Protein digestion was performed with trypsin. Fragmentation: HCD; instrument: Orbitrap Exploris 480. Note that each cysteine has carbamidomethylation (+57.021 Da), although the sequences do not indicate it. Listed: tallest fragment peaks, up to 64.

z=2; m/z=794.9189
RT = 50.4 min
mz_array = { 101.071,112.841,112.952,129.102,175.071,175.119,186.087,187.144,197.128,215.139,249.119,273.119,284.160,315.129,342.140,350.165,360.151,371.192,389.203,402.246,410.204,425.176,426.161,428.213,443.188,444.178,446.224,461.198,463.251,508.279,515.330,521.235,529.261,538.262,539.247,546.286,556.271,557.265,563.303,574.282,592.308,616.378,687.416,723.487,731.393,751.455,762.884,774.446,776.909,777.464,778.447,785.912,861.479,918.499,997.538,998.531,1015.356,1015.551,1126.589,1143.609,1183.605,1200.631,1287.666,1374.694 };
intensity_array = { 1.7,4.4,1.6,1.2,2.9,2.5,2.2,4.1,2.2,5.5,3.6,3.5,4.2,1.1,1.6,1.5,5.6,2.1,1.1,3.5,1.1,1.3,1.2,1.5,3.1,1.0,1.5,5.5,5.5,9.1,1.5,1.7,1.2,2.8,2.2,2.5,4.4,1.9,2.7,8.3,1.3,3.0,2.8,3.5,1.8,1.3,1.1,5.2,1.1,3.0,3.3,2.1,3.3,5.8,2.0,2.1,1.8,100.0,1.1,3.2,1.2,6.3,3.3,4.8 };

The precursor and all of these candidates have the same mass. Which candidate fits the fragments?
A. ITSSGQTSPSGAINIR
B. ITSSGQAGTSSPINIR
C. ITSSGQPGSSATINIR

C, peptide ITSSGQPGSSATINIR.

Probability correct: 99%
Interpreted peaks:
101.071: imm Q
175.071: int. SS
175.119: y1
186.087: int. GQ
187.144: a2
197.128: b2-H2O
215.139: b2
273.119: int. SGQ
284.160: b3-H2O
360.151: int. SSGQ
371.192: b4-H2O
389.203: b4
402.246: y3
428.213: b5-H2O
446.224: b5
508.279: y10²⁺
515.330: y4
546.286: a6
556.271: b6-H2O
563.303: y11-H2O²⁺
574.282: b6
592.308: y12-NH3²⁺
616.378: y5
687.416: y6
774.446: y7
785.912: prec-H2O²⁺
861.479: y8
918.499: y9
997.538: y10-H2O
998.531: y10-NH3
1015.551: y10
1126.589: y11-NH3
1143.609: y11
1183.605: y12-NH3
1200.631: y12
1287.666: y13
1374.694: y14